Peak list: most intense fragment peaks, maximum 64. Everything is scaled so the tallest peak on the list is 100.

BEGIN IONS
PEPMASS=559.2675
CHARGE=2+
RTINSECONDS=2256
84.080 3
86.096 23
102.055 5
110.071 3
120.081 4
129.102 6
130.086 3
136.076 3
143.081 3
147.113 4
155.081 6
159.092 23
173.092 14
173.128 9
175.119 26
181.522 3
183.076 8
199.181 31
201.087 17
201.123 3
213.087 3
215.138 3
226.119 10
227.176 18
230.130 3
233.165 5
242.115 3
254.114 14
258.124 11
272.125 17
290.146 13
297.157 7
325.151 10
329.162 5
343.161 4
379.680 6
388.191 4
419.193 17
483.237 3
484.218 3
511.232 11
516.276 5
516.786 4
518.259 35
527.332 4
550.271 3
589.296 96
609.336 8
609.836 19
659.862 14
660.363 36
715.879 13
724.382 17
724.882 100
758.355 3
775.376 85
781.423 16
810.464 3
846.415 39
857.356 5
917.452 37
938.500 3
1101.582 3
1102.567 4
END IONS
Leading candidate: EAAAWAVEDR
Chance of being right: 99%
Modifications: none | Molecular formula: C48H72N14O17 | Monoisotopic mass: 1116.5200 Da | Error: +0.4 ppm | Matched intensity: 55% | Bond coverage: 8 of 9 | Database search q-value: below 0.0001 | Source protein: Transmembrane protein (TGME49_278960, A0A125YMC3)
Peak assignments: 102.06 -> a1 | 143.08 -> int(AA) | 159.09 -> Imm-W | 173.09 -> a2 | 175.12 -> y1 | 183.08 -> b2-18 | 201.09 -> b2 | 230.13 -> int(AW-28) | 254.11 -> b3-18 | 258.12 -> int(AW) | 272.13 -> b3 | 290.15 -> y2 | 325.15 -> b4-18 | 329.16 -> int(AAW) | 343.16 -> b4 | 379.68 -> y6-17^2+ | 388.19 -> y6^2+ | 419.19 -> y3 | 511.23 -> b5-18 | 518.26 -> y4 | 550.27 -> prec-18^2+ | 589.30 -> y5 | 758.36 -> y6-17 | 775.38 -> y6 | 846.42 -> y7 | 917.45 -> y8

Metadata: The analysed material came from Toxoplasma gondii ME49. Conditions of this sample: strain: ME49; extract: in-gel tryptic digest. Protein digestion was performed with trypsin. The experiment used Orbitrap Eclipse as its mass spectrometer.